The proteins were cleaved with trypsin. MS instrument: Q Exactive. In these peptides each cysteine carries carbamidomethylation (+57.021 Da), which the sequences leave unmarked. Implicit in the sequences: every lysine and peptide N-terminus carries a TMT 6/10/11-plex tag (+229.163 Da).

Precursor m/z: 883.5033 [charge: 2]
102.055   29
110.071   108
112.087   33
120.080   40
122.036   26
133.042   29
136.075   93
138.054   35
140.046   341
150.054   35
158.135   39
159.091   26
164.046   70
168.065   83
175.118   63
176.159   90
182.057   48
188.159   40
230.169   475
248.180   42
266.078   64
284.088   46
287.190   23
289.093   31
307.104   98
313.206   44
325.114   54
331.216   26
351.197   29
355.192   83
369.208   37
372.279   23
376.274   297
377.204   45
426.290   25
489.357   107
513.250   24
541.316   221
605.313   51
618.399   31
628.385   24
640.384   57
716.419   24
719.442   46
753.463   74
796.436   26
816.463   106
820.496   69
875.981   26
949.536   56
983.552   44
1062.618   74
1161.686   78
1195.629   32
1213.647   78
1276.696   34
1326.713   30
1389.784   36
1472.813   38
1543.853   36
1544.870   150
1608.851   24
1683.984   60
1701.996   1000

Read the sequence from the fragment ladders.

Given a precursor m/z of 883.5033 and a charge of 2+, the neutral mass equals 1764.992 Da.

Stepping through the y ions from the C-terminus, beginning from water plus a proton (19.018):
y1 376.274: +357.256 = K(+229.16)
y2 489.357: +113.083 = L/I
y3 618.399: +129.042 = E
y4 719.442: +101.043 = T
y5 820.496: +101.054 = T
y6 949.536: +129.040 = E
y7 1062.618: +113.082 = L/I
y8 1161.686: +99.068 = V
y10 1389.784: +228.098 = a mass that would fit D + L/I, or E + V, or M + P, or N + N
Intact peptide (MH+) less the final y ion: 376.22 = M(+15.99) with the terminal +229.16

b ions: N-terminus first, starting mass one proton (1.007):
b1 377.204: +376.197 = M(+15.99) with the terminal +229.16
b3 605.313: +228.109 = a mass that would fit D + L/I, or E + V, or M + P

These singly charged ions give only part of the sequence: M[+15.9949][228.109 Da]VLETTELK. L = Leu or Ile.

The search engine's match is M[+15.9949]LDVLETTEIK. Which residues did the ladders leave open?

228.109: LD, 228.111 by calculation
The peptide's calculated mass is 1764.995 Da.

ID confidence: very strong, 99%
Fragment annotation: y1+ 376.274 | y2+ 489.357 | y3+ 618.399 | y4+ 719.442 | y5+ 820.496 | y6+ 949.536 | y7+ 1062.618 | y8+ 1161.686 | y10+ 1389.784 | b1+ 377.204 | b3+ 605.313 | b2-CH4SO+ 426.290 | b3-CH4SO+ 541.316 | b4-CH4SO+ 640.384 | b5-CH4SO+ 753.463 | b7-CH4SO+ 983.552 | b9-CH4SO+ 1213.647 | imm(E) 102.055 | whole tag 230.169